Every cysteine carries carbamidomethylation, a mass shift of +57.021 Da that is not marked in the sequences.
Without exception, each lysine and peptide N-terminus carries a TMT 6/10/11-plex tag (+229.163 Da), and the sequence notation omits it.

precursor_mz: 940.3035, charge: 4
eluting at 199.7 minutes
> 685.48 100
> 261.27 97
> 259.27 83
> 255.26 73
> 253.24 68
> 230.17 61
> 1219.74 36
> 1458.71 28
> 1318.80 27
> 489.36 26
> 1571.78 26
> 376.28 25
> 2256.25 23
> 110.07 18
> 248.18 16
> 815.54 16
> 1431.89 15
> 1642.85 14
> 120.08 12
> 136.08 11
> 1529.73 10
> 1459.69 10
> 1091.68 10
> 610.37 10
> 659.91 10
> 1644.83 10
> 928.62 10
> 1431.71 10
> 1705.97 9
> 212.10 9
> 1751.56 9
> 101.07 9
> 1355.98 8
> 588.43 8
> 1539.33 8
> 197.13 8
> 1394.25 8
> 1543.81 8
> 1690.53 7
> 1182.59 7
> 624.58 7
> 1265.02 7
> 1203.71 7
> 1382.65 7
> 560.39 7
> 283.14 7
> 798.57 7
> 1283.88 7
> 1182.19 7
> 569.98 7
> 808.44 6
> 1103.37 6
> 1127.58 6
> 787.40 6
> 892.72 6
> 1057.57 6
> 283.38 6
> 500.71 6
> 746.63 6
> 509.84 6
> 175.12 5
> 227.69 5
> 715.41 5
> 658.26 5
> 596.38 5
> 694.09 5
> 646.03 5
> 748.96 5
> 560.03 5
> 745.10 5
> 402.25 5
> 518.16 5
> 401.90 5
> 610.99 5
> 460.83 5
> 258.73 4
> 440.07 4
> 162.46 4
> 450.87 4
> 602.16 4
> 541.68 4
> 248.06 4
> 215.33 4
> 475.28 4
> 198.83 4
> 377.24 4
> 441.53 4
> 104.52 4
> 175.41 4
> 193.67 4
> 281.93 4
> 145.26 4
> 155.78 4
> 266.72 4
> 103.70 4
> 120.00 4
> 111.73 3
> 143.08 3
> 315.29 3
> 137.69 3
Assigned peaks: 376.28 (y1+ +K) | 489.36 (y2+ +I) | 588.43 (y3+ +V) | 685.48 (y4+ +P) | 798.57 (y5+ +I) | 1203.71 (y8+ +EEF) | 2256.25 (y15+) | 815.54 (b3+ +KLD) | 928.62 (b4+ +L) | 1091.68 (b5+ +Y) | 1219.74 (b6+ +Q) | 610.37 (b6++) | 1318.80 (b7+ +V) | 659.91 (b7++) | 1431.89 (b8+ +L) | 283.14 (internal APN) | 101.07 (imm. Q) | 120.08 (imm. F) | 136.08 (imm. Y) | 230.17 (cleaved tag)
Best candidate: KLDLYQVLAPNAYSYKEEFIPVIK
Estimated confidence: confident, 99%
Close rivals: none
Modified residues: only the fixed ones
Monoisotopic mass: 3757.1881 Da
Share of listed intensity explained: 34%
From protein: VWFA domain-containing protein (MGAL_10B036222, A0A8B6BS30)
Location: 461-484
Species: Mytilus galloprovincialis

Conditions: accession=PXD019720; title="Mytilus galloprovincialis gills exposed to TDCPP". In terms of species, the sample is from Mytilus galloprovincialis. Recorded for this sample: run type: fraction series; material: gills; mixed conditions: control, solvent control (acetone) and TDCPP 10 µg/L at 7 and 28 days; extract: high pH reversed-phase peptide fraction; fraction: fraction 8. Proteins were cut into peptides with trypsin. Acquisition instrument: LTQ Orbitrap Elite.